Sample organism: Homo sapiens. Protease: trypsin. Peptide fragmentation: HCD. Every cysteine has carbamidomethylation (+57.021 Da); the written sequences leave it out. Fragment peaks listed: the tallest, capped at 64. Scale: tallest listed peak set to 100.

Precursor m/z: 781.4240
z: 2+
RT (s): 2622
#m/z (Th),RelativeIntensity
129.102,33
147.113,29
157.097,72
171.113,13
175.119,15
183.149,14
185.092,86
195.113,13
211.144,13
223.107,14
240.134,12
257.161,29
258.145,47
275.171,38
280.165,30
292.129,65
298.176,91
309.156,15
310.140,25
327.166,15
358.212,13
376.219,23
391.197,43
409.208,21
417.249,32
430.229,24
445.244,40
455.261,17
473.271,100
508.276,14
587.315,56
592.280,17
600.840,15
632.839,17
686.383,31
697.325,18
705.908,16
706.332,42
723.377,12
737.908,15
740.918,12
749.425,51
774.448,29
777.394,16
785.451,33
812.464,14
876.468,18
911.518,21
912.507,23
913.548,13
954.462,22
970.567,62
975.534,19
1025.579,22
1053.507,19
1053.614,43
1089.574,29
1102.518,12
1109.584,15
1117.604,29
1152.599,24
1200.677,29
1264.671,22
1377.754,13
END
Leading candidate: SPLFM[+15.9949]GKVVNPTQK 99%
Modified residues: oxidation on M5; Molecular formula: C70H116N18O20S; Theoretical neutral mass: 1560.8334 Da; Error: +0.0 ppm; Intensity explained: 70%; Source protein: Alpha-1-antitrypsin (SERPINA1, P01009); Protein positions: 405-418; Neutral mass: 1560.833 Da; Order taken from the database: none
Marked peaks: 129.102: y1-H2O | 147.113: y1 | 157.097: a2 | 183.149: internal PL-CO | 185.092: b2 | 211.144: internal PL | 257.161: y2-H2O | 258.145: y2-NH3 | 275.171: y2 | 280.165: b3-H2O | 298.176: b3 | 309.156: internal PTQ-H2O | 327.166: internal PTQ | 358.212: y3-H2O | 376.219: y3 | 417.249: a4 | 445.244: b4 | 455.261: y4-H2O | 473.271: y4 | 587.315: y5 | 592.280: b5 | 600.840: y11-CH4SO++ | 632.839: y11++ | 686.383: y6 | 705.908: y13-CH4SO++ | 737.908: y13++ | 749.425: precursor-CH4SO++ | 777.394: b7 | 785.451: y7 | 812.464: b8-CH4SO | 876.468: b8 | 913.548: y8 | 970.567: y9 | 975.534: b9 | 1025.579: b10-CH4SO | 1089.574: b10 | 1117.604: y10 | 1200.677: y11-CH4SO | 1264.671: y11 | 1377.754: y12